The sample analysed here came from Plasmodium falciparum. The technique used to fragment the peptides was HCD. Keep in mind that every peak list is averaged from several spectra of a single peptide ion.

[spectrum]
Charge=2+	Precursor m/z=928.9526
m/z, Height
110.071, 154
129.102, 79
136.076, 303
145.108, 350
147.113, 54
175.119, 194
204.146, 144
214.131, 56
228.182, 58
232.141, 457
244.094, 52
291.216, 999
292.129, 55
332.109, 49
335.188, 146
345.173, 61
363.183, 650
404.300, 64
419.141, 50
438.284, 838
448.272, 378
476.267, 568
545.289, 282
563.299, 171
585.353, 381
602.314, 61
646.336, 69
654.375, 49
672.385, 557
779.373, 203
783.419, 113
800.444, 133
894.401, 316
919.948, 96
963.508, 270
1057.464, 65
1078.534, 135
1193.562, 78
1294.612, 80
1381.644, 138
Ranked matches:
  [iTRAQ4plex]-SMLSTDDYQSFFK[iTRAQ4plex]	secure, 99%
PTMs: an iTRAQ 4-plex tag on the N-terminus and an iTRAQ 4-plex tag on K13
Elemental formula: C78[13C]6H125N17[15N]2O26S
Monoisotopic mass: 1855.8906 Da
Share of listed intensity explained: 91%
Order not fixed by the main ion series: none
Ions assigned:
291.216	y1
438.284	y2
363.183	b2
476.267	b3
672.385	y4
232.141	b1
585.353	y3
448.272	a3
145.108	tag ion
894.401	b7
136.076	immonium Y
545.289	b4-18
963.508	y6
779.373	b6
563.299	b4
335.188	a2
204.146	a1
1381.644	y10
1078.534	y7
800.444	y5
783.419	y5-17
919.948	precursor-18^2+
1294.612	y9
1193.562	y8
646.336	b5-18
1057.464	b8
345.173	b2-18
292.129	internal-YQ
419.141	internal-STDD
332.109	internal-TDD
654.375	y4-18